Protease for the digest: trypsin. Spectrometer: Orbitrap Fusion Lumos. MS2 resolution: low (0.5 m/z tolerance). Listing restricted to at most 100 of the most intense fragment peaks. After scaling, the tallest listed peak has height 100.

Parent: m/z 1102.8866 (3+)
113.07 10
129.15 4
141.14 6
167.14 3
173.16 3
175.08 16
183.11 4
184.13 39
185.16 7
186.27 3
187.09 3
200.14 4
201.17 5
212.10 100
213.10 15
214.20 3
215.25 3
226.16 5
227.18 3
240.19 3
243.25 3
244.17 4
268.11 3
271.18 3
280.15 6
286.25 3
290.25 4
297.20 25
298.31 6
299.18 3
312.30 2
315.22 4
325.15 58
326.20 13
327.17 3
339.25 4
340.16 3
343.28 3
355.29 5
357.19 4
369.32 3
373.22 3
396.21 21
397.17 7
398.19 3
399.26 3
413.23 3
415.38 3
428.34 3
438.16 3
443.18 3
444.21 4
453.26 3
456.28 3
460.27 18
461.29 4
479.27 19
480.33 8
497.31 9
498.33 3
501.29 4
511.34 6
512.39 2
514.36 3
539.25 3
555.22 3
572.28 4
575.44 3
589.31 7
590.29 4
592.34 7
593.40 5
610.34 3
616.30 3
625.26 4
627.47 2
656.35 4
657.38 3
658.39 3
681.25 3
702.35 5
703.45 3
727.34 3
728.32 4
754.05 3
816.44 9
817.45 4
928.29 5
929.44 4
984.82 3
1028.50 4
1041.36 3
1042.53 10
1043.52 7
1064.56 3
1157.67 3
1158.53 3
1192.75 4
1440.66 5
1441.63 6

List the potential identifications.
#1 [Delta:H(2)C(2)]-NALATLAQDQEASLGDNKPADDLLNLEGLDR (90%)

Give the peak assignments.
113.07 a1; 141.14 b1; 175.08 y1; 184.13 a2; 212.10 b2; 290.25 y2; 297.20 a3; 325.15 b3; 396.21 b4; 397.17 b4 isotope; 460.27 y4; 461.29 y4 isotope; 479.27 b5-H2O; 497.31 b5; 498.33 b5 isotope; 572.28 y5-NH3; 589.31 y5; 590.29 y5 isotope; 592.34 b6-H2O; 610.34 b6; 702.35 y6; 703.45 y6 isotope; 816.44 y7; 817.45 y7 isotope; 1042.53 y9; 1043.52 y9 isotope; 1157.67 y10; 1158.53 y10 isotope; 1440.66 y13

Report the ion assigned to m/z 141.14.
The signal at m/z 141.14 corresponds to b1, namely the first residue (N), charge 1+.

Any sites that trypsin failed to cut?
Missed sites: 0.

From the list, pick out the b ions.
b1, b2, b3, b4, b5 and b6.